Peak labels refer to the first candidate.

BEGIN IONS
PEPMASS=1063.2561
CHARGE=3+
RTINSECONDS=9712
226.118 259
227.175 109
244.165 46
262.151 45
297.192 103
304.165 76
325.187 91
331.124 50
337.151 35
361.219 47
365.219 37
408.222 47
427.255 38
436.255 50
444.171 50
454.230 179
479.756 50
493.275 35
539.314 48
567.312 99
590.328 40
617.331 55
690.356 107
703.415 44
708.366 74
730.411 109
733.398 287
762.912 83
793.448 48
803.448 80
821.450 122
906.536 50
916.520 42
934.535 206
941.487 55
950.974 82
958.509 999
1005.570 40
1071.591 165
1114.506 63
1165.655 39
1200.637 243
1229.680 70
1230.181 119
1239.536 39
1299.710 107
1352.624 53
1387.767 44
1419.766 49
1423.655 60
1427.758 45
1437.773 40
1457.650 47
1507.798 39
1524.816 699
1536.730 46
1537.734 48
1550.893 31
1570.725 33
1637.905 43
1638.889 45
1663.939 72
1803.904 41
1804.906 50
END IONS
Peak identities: 262.151 = y2 +SR, 361.219 = y3 +V, 733.398 = y6 +PQF, 958.509 = y8 +PQ, 479.756 = y8++, 1071.591 = y9 +L, 1200.637 = y10 +E, 1299.710 = y11 +V, 1427.758 = y13 +GA, 1524.816 = y14 +P, 762.912 = y14++, 1637.905 = y15 +L, 1229.680 = y25++, 227.175 = b2 +LI, 730.411 = b6, 1165.655 = b11, 1437.773 = b15, 1663.939 = b17 +LL, 941.487 = y8-NH3, 1507.798 = y14-NH3, 1419.766 = b15-H2O, 226.118 = PQ internal, 304.165 = LW[Trp->Kynurenin] internal, 325.187 = PGAV internal, 365.219 = PPLG internal, 436.255 = LPQP internal, 454.230 = PGAVE internal, 493.275 = PPLGAG internal, 567.312 = PGAVEL internal, 1230.181 = y25++ isotope
Peptide call: LILW[Trp->Kynurenin]EAPPLGAGGGTLLPGAVELPQPQFVSR
Estimated probability: 35%
Could also be: another sequence or form 65%

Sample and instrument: The material is from Mus musculus. Conditions of this sample: strain: Pkd1 flox/flox; Pax8rtTA; TetOCre; material: primary kidney cell culture; extract: anti-Anks3 immunoprecipitate, 75 kDa gel band. Proteins were subjected to digestion with trypsin. Tandem mass spectra were obtained on Q Exactive Plus.